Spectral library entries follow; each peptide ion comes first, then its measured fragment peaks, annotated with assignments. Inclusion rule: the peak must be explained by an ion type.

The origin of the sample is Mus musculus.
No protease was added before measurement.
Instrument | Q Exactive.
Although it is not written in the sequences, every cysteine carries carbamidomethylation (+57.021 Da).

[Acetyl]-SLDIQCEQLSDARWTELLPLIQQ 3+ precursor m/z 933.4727
m=358.160 h=1.000 b3
m=598.354 h=0.906 y5
m=257.124 h=0.722 y2-H2O
m=258.107 h=0.670 y2-NH3
m=211.144 h=0.611 internal LP
m=275.134 h=0.501 y2
m=471.243 h=0.458 b4
m=147.076 h=0.451 y1
m=229.118 h=0.372 internal LD
m=130.050 h=0.351 b1
m=452.287 h=0.330 internal PLIQ
m=242.149 h=0.312 internal IQ
m=324.227 h=0.302 internal LLP
m=225.123 h=0.267 b2-H2O
m=183.149 h=0.263 internal LP-CO
m=243.133 h=0.197 b2
m=443.248 h=0.181 a4
m=388.218 h=0.152 y3
m=759.333 h=0.139 b6
m=101.070 h=0.136 imm Q
m=201.122 h=0.117 internal LS
m=159.091 h=0.113 imm W
m=711.439 h=0.093 y6
m=581.324 h=0.076 y5-NH3
m=546.200 h=0.076 internal QCEQ
m=979.437 h=0.068 b16-NH3^2+
m=418.137 h=0.068 internal QCE
m=1216.559 h=0.067 b10
m=371.190 h=0.058 y3-NH3
Assignment confidence: firm, 99%